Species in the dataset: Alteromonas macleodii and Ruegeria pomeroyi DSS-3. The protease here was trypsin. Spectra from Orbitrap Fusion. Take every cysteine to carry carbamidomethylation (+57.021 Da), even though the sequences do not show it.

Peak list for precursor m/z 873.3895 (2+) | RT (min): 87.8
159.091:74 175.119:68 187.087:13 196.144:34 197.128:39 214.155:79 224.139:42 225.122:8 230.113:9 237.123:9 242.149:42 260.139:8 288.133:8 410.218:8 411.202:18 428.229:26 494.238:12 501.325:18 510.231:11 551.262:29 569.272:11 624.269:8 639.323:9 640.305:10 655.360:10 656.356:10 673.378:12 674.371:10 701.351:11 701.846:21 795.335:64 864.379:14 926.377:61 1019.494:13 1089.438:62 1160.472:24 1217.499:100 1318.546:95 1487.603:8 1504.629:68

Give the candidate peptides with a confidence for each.
QLWTGAYMGNNGYDR
Reliability: secure

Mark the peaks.
175.119 y_1 | 510.231 y_4 | 624.269 y_5 | 795.335 y_7 | 926.377 y_8 | 1089.438 y_9 | 1160.472 y_10 | 1217.499 y_11 | 1318.546 y_12 | 1504.629 y_13 | 242.149 b_2 | 428.229 b_3 | 1487.603 y_13-NH3 | 224.139 b_2-H2O | 225.122 b_2-NH3 | 410.218 b_3-H2O | 411.202 b_3-NH3 | 569.272 b_5-NH3 | 639.323 b_6-H2O | 640.305 b_6-NH3 | 214.155 a_2 | 864.379 precursor-H2O++ | 230.113 internal TGA | 260.139 internal WT-CO | 288.133 internal WT | 159.091 imm. W

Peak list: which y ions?
y1, y4, y5, y7, y8, y9, y10, y11, y12 and y13.